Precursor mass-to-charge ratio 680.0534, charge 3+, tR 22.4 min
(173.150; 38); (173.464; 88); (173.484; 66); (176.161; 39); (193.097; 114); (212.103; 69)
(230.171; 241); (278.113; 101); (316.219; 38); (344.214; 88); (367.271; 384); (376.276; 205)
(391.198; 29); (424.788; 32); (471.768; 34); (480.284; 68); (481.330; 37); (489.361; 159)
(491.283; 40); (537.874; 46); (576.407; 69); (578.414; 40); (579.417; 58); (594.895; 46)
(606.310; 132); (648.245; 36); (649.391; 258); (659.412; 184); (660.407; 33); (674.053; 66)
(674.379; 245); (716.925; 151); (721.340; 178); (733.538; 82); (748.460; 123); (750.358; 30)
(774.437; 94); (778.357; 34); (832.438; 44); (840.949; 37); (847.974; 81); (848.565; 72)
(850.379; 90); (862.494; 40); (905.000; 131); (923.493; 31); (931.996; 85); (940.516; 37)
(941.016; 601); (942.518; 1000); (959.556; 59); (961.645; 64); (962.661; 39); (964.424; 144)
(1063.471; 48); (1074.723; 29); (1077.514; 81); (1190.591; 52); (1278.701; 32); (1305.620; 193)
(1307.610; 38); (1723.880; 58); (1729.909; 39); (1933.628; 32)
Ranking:
  (tmt)-NFDDENLIDK(tmt)K(tmt) - 0.99
Modified residues: a TMT 6/10/11-plex tag on the N-terminus, a TMT 6/10/11-plex tag on K10 and a TMT 6/10/11-plex tag on K11 | Calculated mass: 2037.1351 Da | Explained intensity: 45% | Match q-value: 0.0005 | Protein: 3-oxoacyl-[acyl-carrier-protein] synthase (CHLRE_11g467723v5, A0A2K3D7U3) | Protein positions: 89-99
Identified fragments: 230.171 -> intact tag | 316.219 -> a1 | 344.214 -> b1 | 367.271 -> y2++ | 376.276 -> y1 | 424.788 -> y3++ | 481.330 -> y4++ | 491.283 -> b2 | 537.874 -> y5++ | 594.895 -> y6++ | 606.310 -> b3 | 659.412 -> y7++ | 674.053 -> prec-H2O+++ | 674.379 -> prec-NH3+++ | 716.925 -> y8++ | 721.340 -> b4 | 733.538 -> y2 | 774.437 -> y9++ | 847.974 -> y10++ | 848.565 -> y3 | 850.379 -> b5 | 961.645 -> y4 | 964.424 -> b6 | 1074.723 -> y5 | 1077.514 -> b7 | 1190.591 -> b8 | 1305.620 -> b9

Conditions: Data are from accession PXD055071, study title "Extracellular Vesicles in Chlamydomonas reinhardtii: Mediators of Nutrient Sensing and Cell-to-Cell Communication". The sample analysed here came from Chlamydomonas reinhardtii. Recorded for this sample: material: extracellular vesicles from culture medium. Digested with trypsin. Instrument: Orbitrap Fusion (fragmentation by HCD).